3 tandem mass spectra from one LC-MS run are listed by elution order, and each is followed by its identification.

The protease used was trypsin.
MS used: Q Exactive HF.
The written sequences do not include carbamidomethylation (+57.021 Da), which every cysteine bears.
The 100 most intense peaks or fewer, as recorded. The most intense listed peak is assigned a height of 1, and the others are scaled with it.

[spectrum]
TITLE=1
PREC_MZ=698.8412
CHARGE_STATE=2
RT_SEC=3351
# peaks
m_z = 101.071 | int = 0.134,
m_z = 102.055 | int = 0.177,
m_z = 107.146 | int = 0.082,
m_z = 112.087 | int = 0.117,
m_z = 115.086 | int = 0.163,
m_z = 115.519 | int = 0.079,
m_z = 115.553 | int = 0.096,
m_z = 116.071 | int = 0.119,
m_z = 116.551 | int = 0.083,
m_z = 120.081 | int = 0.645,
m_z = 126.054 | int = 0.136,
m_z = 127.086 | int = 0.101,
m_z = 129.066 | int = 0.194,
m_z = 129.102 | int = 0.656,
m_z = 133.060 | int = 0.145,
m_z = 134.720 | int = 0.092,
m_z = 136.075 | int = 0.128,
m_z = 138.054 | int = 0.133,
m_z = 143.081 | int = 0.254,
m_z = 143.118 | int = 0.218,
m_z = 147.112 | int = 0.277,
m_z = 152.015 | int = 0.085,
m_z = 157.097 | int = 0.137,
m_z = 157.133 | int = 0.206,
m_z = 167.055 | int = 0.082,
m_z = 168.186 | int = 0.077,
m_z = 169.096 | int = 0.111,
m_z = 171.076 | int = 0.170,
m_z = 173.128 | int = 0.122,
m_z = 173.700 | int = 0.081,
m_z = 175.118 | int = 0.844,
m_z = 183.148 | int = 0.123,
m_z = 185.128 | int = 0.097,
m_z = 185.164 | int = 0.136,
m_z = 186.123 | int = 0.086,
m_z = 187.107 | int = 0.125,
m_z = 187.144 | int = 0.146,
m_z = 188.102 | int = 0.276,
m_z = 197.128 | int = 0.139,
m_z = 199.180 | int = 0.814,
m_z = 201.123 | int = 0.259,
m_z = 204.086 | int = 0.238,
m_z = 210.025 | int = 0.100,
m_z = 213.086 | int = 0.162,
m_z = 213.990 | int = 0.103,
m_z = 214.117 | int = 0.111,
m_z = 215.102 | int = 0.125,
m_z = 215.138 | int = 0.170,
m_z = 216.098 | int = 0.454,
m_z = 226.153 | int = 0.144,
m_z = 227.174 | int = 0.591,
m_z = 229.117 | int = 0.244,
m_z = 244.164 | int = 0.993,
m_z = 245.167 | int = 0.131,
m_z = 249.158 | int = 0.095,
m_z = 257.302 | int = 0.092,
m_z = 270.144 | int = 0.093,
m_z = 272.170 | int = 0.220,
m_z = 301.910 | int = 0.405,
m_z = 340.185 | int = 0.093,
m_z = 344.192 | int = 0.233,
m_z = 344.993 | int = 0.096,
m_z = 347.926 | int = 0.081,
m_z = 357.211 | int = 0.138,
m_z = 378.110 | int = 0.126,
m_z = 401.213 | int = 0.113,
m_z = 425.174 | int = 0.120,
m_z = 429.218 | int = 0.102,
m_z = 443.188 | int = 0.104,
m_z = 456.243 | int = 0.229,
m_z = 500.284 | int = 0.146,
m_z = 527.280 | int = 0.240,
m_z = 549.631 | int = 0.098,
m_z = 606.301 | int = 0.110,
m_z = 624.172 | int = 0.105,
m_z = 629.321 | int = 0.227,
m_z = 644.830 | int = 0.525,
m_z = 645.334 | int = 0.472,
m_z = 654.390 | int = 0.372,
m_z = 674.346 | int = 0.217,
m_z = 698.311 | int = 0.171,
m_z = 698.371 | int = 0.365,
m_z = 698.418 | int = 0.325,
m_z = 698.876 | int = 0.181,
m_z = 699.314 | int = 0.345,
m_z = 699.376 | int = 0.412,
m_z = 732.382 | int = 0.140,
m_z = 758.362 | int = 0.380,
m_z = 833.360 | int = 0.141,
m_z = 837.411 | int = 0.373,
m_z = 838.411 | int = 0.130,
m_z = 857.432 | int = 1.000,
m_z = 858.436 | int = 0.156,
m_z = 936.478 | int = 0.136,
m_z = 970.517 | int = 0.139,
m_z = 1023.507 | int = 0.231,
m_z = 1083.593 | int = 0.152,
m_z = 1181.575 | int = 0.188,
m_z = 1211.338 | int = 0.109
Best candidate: NTGTSVYFAPDPK (high)
Order taken from the database: N1-T2, G3-T4, P10-D11
Labelled peaks: y1 147.11, y2 244.16, y4 456.24, y5 527.28, y6 674.35, y7 837.41, y8 936.48, y9 1023.51, y11 1181.58, b2 216.10, y1-H2O 129.10, y2-H2O 226.15, b5-H2O 443.19, a2 188.10, F immonium 120.08, Y immonium 136.08, y2+i 245.17, y7+i 838.41

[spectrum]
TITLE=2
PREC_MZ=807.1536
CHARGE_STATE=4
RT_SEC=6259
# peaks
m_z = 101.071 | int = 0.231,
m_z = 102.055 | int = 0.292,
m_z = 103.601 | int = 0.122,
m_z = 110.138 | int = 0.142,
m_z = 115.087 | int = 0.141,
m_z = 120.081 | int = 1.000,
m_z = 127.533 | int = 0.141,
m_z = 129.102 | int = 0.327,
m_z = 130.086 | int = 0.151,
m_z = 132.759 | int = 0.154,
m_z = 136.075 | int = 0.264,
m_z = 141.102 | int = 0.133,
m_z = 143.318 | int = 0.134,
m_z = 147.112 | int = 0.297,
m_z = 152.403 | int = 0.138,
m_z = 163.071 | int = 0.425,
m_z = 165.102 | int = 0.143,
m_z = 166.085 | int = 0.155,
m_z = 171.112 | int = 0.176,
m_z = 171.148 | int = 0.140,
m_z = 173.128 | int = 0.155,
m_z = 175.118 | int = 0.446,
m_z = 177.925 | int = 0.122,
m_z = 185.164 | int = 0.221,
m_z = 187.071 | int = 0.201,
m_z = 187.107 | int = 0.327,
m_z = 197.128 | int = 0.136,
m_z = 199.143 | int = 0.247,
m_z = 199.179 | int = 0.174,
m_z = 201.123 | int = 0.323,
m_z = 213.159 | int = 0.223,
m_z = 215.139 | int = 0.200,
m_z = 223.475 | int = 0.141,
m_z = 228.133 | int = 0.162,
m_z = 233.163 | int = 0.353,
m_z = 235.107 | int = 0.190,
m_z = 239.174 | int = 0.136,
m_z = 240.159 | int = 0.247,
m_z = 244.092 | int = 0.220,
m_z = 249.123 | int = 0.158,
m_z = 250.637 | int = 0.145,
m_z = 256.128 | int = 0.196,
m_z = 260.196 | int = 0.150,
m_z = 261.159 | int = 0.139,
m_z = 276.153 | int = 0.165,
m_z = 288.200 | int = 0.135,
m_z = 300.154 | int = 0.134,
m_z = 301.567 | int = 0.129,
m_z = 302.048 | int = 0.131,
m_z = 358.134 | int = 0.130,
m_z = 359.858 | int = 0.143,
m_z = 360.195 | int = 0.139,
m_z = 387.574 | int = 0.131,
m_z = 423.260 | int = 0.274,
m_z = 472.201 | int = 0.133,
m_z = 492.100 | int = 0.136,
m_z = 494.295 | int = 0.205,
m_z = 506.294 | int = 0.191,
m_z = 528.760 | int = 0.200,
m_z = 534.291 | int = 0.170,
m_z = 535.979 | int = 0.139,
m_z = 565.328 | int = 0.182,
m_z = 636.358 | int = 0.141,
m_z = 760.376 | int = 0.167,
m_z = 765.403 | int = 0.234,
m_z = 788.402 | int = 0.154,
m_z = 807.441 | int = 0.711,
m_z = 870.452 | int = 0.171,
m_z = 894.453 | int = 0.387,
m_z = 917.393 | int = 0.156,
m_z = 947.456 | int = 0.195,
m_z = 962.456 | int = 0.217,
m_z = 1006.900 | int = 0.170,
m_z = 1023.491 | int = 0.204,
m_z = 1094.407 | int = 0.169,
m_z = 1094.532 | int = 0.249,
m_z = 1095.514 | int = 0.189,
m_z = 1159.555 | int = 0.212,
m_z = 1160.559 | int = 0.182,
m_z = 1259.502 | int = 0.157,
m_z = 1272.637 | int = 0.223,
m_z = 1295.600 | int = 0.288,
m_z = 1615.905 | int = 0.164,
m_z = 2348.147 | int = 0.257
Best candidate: LFQEDPKTEAIVM[Oxidation]IGEIGGSAEEEAAAYIK (fairly high)
Order taken from the database: L1-F2, Q3-A10, V12-I17, G18-S20, E24-A25
Labelled peaks: y1 147.11, y2 260.20, y3 423.26, y4 494.30, y5 565.33, y7 765.40, y8 894.45, y9 1023.49, y10 1094.53, y13 1295.60, b2 261.16, b10 1159.56, b11 1272.64, y1-H2O 129.10, y1-NH3 130.09, a2 233.16, internal IGG 228.13, internal IGE 300.15, internal IVM[Oxidation] 360.20, Q immonium 101.07, E immonium 102.06, F immonium 120.08, Y immonium 136.08, b10+i 1160.56

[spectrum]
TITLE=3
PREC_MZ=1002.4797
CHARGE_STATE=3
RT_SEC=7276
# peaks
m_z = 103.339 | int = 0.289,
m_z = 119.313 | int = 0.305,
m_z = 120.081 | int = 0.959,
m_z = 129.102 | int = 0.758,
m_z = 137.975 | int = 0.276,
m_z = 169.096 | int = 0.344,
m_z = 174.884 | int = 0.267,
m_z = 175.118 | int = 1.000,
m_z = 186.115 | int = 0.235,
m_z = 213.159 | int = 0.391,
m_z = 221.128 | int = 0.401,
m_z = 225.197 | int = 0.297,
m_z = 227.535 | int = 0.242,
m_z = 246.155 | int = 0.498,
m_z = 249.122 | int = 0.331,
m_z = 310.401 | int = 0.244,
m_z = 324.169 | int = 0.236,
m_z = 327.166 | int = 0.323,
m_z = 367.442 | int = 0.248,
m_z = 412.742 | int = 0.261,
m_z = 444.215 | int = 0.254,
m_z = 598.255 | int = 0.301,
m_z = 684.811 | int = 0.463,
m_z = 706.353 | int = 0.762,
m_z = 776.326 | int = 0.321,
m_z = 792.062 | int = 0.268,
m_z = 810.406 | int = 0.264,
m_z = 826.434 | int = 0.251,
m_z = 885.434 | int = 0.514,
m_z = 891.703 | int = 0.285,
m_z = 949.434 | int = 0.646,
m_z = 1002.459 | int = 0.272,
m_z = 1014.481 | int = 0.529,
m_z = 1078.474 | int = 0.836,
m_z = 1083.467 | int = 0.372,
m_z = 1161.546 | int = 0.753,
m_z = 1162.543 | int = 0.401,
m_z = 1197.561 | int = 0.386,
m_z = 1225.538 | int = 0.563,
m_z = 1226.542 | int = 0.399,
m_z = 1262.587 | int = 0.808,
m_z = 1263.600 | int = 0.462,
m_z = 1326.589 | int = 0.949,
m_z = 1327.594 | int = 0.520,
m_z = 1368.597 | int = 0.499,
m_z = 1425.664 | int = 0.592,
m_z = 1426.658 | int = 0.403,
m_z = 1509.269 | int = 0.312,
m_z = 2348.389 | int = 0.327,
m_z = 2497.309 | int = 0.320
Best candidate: AATTTFM[Oxidation]TNQIGDVLVTFENEAEM[Oxidation]IAR (fairly high)
Order taken from the database: A1-Q10, I11-D13, V14-L15, N20-E21, A22-I25
Labelled peaks: y1 175.12, y2 246.16, y6 706.35, y8 949.43, y9 1078.47, y10 1225.54, y11 1326.59, y12 1425.66, b10 1083.47, b13 1368.60, y8-CH4SO 885.43, y9-CH4SO 1014.48, y10-CH4SO 1161.55, y11-CH4SO 1262.59, y14-H2O(2+) 810.41, b4-H2O 327.17, internal VL 213.16, internal TF-CO 221.13, internal TF 249.12, F immonium 120.08, y10-CH4SO+i 1162.54, y10+i 1226.54, y11-CH4SO+i 1263.60, y11+i 1327.59, y12+i 1426.66